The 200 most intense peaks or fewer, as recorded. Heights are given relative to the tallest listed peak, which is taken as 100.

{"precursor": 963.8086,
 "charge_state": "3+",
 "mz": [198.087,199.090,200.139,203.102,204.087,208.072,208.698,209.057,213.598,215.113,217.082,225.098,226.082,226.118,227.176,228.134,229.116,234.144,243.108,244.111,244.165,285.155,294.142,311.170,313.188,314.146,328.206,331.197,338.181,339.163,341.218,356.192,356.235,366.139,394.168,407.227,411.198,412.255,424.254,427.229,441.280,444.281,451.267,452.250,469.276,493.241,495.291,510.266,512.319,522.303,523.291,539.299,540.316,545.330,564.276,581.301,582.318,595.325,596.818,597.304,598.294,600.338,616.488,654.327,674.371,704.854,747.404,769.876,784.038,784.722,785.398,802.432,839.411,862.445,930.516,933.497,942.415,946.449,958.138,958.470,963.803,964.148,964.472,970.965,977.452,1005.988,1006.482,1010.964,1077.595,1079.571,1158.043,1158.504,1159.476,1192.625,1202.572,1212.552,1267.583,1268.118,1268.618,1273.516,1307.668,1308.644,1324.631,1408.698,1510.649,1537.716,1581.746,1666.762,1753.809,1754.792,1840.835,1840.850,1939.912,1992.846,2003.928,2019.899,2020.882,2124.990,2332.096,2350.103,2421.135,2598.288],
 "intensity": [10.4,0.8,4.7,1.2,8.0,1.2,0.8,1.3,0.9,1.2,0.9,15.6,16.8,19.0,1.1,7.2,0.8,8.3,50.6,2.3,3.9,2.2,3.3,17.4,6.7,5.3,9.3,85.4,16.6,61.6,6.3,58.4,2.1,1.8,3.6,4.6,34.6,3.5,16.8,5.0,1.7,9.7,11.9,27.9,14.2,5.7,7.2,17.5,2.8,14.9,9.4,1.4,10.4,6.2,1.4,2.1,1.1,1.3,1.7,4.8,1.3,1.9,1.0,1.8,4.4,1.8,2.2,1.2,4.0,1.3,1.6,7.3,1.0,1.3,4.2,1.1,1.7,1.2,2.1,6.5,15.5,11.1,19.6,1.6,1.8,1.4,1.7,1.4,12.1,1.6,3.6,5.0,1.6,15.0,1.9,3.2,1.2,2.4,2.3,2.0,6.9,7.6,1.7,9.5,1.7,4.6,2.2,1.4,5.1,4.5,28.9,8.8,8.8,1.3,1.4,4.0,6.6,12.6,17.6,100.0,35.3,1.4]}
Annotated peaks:
234.144,y2 +SK
331.197,y3 +P
444.281,y4 +L
545.330,y5 +T
674.371,y6 +E
802.432,y7 +Q
930.516,y8 +K
1077.595,y9 +F
539.299,y9^2
1192.625,y10 +D
596.818,y10^2
654.327,y11^2 +N[+0.9840]
1408.698,y12 +T
704.854,y12^2
1537.716,y13 +E
1666.762,y14 +E
1753.809,y15 +S
1840.850,y16 +S
1939.912,y17 +V
1005.988,y18^2 +A
2124.990,y19 +N
2350.103,y21 +PQ
2421.135,y22 +A
243.108,b2 +QN
356.192,b3 +L
469.276,b4 +L
540.316,b5 +A
313.188,y3-H2O
785.398,y7-NH3
2332.096,y21-H2O
1202.572,y22-NH3^2
225.098,b2-H2O
226.082,b2-NH3
338.181,b3-H2O
339.163,b3-NH3
451.267,b4-H2O
452.250,b4-NH3
522.303,b5-H2O
523.291,b5-NH3
747.404,b7-H2O
862.445,b8-NH3
215.113,a2
441.280,a4
512.319,a5
958.138,precursor-NH3^3
963.803,precursor^3
200.139,NL-CO internal
217.082,SE internal
226.118,PQ internal
227.176,LL internal
228.134,NL internal
285.155,NAV internal
314.146,QNA internal
341.218,NLL internal
411.198,APQN internal
412.255,NLLA internal
510.266,PQNAV internal
244.111,b2 isotope
958.470,precursor-NH3^3 isotope
1006.482,y18^2 isotope
Leading candidate: QNLLAPQNAVSSEETN[+0.9840]DFKQETLPSK (99%)
Molecular formula: C123H197N33O47
Calculated monoisotopic mass: 2888.4040 Da
Explained intensity: 76%
Bond coverage: 22 of 25
Protein: Osteopontin (SPP1, P10451)
Protein positions: 52-77
Species: Homo sapiens
Precursor neutral mass: 2888.404 Da
Order taken from the database: Q1-N2, P6-Q7, S25-K26

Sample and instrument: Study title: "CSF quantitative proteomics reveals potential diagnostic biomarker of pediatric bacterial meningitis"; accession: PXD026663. The biological material was derived from Homo sapiens. Experimental condition: material: cerebrospinal fluid. The protease here was trypsin. The data come from Q Exactive. Fragment peaks have been charge-reduced to 1+ wherever their charge could be determined.